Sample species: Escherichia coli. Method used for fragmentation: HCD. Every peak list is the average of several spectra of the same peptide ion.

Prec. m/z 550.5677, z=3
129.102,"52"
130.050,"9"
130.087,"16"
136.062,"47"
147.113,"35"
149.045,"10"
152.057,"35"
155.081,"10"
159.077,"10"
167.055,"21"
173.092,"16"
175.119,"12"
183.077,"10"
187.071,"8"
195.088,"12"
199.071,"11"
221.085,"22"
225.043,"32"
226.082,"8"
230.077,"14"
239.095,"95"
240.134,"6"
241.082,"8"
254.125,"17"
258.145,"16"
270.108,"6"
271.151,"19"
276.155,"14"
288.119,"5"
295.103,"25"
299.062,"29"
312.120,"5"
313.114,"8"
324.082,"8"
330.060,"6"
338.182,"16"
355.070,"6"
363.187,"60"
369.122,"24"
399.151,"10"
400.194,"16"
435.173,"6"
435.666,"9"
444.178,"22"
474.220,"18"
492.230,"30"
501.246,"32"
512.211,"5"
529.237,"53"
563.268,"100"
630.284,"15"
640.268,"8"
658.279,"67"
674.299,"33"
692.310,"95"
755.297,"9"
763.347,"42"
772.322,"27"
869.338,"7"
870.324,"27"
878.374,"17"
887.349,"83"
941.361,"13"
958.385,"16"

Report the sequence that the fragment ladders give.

With m/z 550.5677 and charge 3+, the precursor has a neutral mass of 1648.681 Da.

The y ladder begins at 19.018 (water plus a proton) and is read from the C-terminus:
y1 147.113: +128.095 = K
y2 276.155: +129.042 = E
y3 363.187: +87.032 = S
y4 492.230: +129.043 = E
y5 563.268: +71.038 = A
y6 692.310: +129.042 = E
y7 763.347: +71.037 = A
y8 878.374: +115.027 = D
Step from the last y ion to MH+: 771.31 = a stretch of undetermined residues

Stepping through the b ions from the N-terminus, beginning from a proton (1.007):
b2 271.151: +270.144 = maybe N + R; order not shown
b3 400.194: +129.043 = E
b4 529.237: +129.043 = E
b5 658.279: +129.042 = E
b6 772.322: +114.043 = N
b7 887.349: +115.027 = D
b8 958.385: +71.036 = A

Putting the steps together: [270.144 Da]EEENDAEAESEK. This is not a full sequence.

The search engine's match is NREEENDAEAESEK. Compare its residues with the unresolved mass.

Gap 270.144 -> NR (270.144)
Its calculated mass is 1648.681 Da, and the precursor gives 1648.681.

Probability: 99%
Ion assignments: [(147.113, "y1"), (276.155, "y2"), (363.187, "y3"), (492.230, "y4"), (563.268, "y5"), (692.310, "y6"), (763.347, "y7"), (878.374, "y8"), (271.151, "b2"), (400.194, "b3"), (529.237, "b4"), (658.279, "b5"), (772.322, "b6"), (887.349, "b7"), (444.178, "b7 2+"), (958.385, "b8"), (129.102, "y1-H2O"), (130.087, "y1-NH3"), (258.145, "y2-H2O"), (173.092, "y3-H2O 2+"), (474.220, "y4-H2O"), (674.299, "y6-H2O"), (254.125, "b2-NH3"), (512.211, "b4-NH3"), (640.268, "b5-H2O"), (755.297, "b6-NH3"), (869.338, "b7-H2O"), (870.324, "b7-NH3"), (435.173, "b7-H2O 2+"), (435.666, "b7-NH3 2+"), (941.361, "b8-NH3"), (501.246, "a4"), (630.284, "a5"), (159.077, "int DA-CO"), (187.071, "int DA"), (230.077, "int ND"), (270.108, "int AES-H2O"), (288.119, "int AES")]